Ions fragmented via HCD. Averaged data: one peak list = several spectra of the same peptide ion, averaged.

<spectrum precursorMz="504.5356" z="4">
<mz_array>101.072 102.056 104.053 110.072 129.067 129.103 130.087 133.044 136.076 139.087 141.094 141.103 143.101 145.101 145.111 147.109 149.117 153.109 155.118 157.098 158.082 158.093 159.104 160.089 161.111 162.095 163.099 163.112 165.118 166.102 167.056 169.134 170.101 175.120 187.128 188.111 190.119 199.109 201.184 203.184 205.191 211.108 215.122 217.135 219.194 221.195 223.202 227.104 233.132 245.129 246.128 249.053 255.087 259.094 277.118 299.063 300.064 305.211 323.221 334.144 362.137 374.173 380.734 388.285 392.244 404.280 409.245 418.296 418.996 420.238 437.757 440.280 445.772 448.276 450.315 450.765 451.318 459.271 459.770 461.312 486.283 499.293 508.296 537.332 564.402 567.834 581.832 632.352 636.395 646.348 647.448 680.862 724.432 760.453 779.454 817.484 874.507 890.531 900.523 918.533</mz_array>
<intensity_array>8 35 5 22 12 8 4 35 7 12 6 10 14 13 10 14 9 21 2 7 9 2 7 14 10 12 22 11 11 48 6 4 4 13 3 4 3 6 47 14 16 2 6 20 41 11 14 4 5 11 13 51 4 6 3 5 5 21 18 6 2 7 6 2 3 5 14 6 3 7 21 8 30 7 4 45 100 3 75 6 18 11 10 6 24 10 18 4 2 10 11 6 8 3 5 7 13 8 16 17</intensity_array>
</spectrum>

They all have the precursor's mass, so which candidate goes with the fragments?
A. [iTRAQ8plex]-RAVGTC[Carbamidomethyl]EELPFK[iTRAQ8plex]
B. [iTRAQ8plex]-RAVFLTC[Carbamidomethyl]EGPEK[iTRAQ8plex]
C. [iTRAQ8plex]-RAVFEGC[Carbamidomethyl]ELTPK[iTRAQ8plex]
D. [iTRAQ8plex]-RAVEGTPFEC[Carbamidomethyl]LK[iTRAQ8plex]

D
Series b and y, matched ions: 2 for A, 2 for B, 2 for C and 13 for D.

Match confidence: almost certain
Peak identities:
  102.06 imm E
  133.04 imm C(cam)
  305.21 tag ion
  374.17 internal PFE
  380.73 b4++
  409.25 b5++
  450.77 b6-H2O++
  451.32 y1+
  459.77 b6++
  461.31 b1+
  499.29 b7-H2O++
  508.30 b7++
  564.40 y2+
  581.83 b8++
  646.35 b9++
  724.43 y3+
  760.45 b4+
  817.48 b5+
  890.53 a6+
  900.52 b6-H2O+
  918.53 b6+